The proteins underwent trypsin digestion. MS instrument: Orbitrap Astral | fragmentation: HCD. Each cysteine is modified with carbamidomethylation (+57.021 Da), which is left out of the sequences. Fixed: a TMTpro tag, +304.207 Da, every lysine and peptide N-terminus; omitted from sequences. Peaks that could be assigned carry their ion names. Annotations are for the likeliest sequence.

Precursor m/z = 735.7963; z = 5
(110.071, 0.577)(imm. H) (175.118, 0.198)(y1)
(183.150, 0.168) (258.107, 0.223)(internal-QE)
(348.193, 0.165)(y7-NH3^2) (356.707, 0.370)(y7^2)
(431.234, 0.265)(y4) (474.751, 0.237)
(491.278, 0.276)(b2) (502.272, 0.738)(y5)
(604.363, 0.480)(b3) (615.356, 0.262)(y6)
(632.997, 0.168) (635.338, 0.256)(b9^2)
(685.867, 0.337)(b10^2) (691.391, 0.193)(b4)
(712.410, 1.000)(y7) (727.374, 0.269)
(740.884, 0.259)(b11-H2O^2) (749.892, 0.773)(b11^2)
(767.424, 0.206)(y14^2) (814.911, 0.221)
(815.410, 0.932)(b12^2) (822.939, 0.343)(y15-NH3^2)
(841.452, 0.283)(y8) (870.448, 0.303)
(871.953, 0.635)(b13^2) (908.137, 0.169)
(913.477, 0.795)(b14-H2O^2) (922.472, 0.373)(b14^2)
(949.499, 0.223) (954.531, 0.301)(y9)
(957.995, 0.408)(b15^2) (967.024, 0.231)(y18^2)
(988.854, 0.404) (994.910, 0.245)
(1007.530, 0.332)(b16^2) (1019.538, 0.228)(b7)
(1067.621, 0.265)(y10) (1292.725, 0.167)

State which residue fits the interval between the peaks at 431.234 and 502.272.
Observed 71.038, residue mass 71.037, matched to alanine (A).

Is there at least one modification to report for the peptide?
No, none to report.

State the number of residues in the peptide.
Number of residues: 31.

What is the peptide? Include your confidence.
EGISQEALHTQMLTAVQEISHLIEPLANAAR
Certainty: 0.99

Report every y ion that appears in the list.
y1, y4, y5, y6, y7, y8, y9, y10, y14 and y18.